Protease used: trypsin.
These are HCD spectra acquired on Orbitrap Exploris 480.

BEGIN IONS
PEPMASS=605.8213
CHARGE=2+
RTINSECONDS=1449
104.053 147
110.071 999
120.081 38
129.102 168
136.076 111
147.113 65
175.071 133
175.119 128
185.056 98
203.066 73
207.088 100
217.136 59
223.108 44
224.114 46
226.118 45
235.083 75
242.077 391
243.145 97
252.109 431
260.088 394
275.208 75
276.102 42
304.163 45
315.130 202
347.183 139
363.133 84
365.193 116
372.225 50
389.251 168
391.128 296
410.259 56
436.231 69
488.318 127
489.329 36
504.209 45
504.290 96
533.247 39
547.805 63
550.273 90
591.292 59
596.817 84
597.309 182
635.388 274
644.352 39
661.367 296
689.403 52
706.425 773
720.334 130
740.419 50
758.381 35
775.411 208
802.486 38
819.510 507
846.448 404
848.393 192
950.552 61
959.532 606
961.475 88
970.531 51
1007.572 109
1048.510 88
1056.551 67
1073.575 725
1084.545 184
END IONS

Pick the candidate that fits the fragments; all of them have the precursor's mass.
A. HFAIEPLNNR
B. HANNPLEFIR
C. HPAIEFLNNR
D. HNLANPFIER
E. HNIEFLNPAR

D. The counts of b and y ions that match are 2 for A, 2 for B, 2 for C, 11 for D and 6 for E.

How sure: 99%
Explained peaks: 110.071: Imm-H | 120.081: Imm-F | 175.119: y1 | 224.114: a2 | 235.083: b2-NH3 | 252.109: b2 | 304.163: y2 | 347.183: b3-H2O | 365.193: b3 | 436.231: b4 | 533.247: b5-NH3 | 550.273: b5 | 596.817: p-H2O^2 | 597.309: p-NH3^2 | 661.367: y5 | 758.381: y6-NH3 | 775.411: y6 | 846.448: y7 | 959.532: y8 | 1056.551: y9-NH3 | 1073.575: y9
Apparently also in the isolation window: DSGMIAFVNKK, charge 2, m/z 605.32; its peaks: 147.113: y1 | 203.066: b2 | 260.088: b3 | 275.208: y2 | 389.251: y3 | 391.128: b4 | 488.318: y4 | 504.209: b5 | 635.388: y5 | 706.425: y6 | 819.510: y7 | 950.552: y8 | 1007.572: y9